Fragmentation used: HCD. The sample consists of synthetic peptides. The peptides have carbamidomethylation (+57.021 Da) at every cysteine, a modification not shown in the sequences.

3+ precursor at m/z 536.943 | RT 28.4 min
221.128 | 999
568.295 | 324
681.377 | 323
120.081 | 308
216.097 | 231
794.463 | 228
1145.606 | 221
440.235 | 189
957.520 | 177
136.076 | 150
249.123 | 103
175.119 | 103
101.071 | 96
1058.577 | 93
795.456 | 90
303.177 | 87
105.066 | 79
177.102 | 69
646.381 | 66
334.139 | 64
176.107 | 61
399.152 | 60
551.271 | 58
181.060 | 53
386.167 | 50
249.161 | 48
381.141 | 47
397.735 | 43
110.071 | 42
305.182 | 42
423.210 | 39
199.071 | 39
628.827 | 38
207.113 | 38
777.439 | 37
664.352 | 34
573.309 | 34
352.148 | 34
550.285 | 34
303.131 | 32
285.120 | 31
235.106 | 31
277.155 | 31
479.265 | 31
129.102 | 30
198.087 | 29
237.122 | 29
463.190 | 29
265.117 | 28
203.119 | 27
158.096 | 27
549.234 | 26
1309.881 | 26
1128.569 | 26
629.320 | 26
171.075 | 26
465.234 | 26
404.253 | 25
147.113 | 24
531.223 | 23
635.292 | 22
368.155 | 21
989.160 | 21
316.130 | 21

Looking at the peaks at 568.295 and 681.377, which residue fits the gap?
The spacing comes out at 113.082. That corresponds to leucine or isoleucine (L/I), residue mass 113.084.

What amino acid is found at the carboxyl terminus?
Residue: arginine (R).

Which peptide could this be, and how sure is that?
1. TFSQSTYLIQHQR, 0.99

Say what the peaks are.
y1 = 175.119; y2 = 303.177; y3 = 440.235; y4 = 568.295; y5 = 681.377; y6 = 794.463; y6^2 = 397.735; y7 = 957.520; y7^2 = 479.265; y8 = 1058.577; y9 = 1145.606; y9^2 = 573.309; b2 = 249.123; y3-NH3 = 423.210; y4-H2O = 550.285; y4-NH3 = 551.271; y5-NH3 = 664.352; y6-NH3 = 777.439; y9-NH3 = 1128.569; y10-NH3^2 = 628.827; a2 = 221.128; SQ-H2O internal = 198.087; FS-CO internal = 207.113; SQ internal = 216.097; FS internal = 235.106; TY-CO internal = 237.122; YL-CO internal = 249.161; TY internal = 265.117; YL internal = 277.155; SQS-H2O internal = 285.120; SQS internal = 303.131; STY-H2O internal = 334.139; STY internal = 352.148; STYL internal = 465.234; immonium Q = 101.071; immonium H = 110.071; immonium F = 120.081; immonium Y = 136.076

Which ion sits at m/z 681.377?
At m/z 681.377 the ion is y5, which denotes the last 5 residues (IQHQR), charge 1+.

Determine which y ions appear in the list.
y1, y2, y3, y4, y5, y6, y7, y8 and y9.

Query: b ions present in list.
b2.